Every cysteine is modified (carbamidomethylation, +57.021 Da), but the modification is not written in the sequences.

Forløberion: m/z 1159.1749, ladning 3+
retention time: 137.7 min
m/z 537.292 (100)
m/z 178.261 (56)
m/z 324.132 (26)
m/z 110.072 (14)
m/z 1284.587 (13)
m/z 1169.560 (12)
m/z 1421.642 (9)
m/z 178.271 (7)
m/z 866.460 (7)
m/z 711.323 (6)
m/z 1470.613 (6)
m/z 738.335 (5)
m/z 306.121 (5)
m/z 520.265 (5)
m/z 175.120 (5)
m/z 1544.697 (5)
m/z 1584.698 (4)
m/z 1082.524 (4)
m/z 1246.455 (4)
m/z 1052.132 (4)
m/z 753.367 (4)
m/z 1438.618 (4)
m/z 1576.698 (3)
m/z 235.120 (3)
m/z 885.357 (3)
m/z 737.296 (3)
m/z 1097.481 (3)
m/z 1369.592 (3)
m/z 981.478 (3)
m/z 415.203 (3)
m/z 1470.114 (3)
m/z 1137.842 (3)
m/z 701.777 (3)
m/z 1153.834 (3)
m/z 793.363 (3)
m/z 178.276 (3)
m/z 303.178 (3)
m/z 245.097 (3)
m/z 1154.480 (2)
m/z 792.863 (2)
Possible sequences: {"DAHPM[+15.9949]AVMCGCVGALSAFYHDSTDITDPHQR": "98%"}
Modifications: oxidation on M5; Chemical formula: C145H219N43O49S4; Calculated mass: 3474.4850 Da; Error: +5.1 ppm; Matched intensity: 76%; Bonds covered: 16 of 30; Organism: Rhizobium etli
Peak annotations: {"175.120": "y1", "303.178": "y2", "537.292": "y4", "753.367": "y6", "866.460": "y7", "981.478": "y8", "1082.524": "y9", "1169.560": "y10", "1284.587": "y11", "1421.642": "y12", "711.323": "y12^2", "1584.698": "y13", "792.863": "y13^2", "1369.592": "y24^2", "1576.698": "y28^2", "324.132": "b3", "738.335": "b7", "1246.455": "b11", "701.777": "b13^2", "737.296": "b14^2", "1470.114": "b27^2", "520.265": "y4-NH3", "1544.697": "y28-CH4SO^2", "306.121": "b3-H2O", "1137.842": "parent-CH4SO^3", "235.120": "internal-HP", "245.097": "internal-PM[+15.9949]", "415.203": "internal-PM[+15.9949]AV", "110.072": "immonium H", "793.363": "y13^2 iso1", "1470.613": "b27^2 iso1"}

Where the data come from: Species of origin: Rhizobium etli CFN 42. The sample: strain: CFN42; material: bacteroids from root nodules; setting: symbiosis with Phaseolus vulgaris; time: 18 days post-inoculation. Digestion was done with trypsin. Instrument: LTQ (fragmentation by HCD).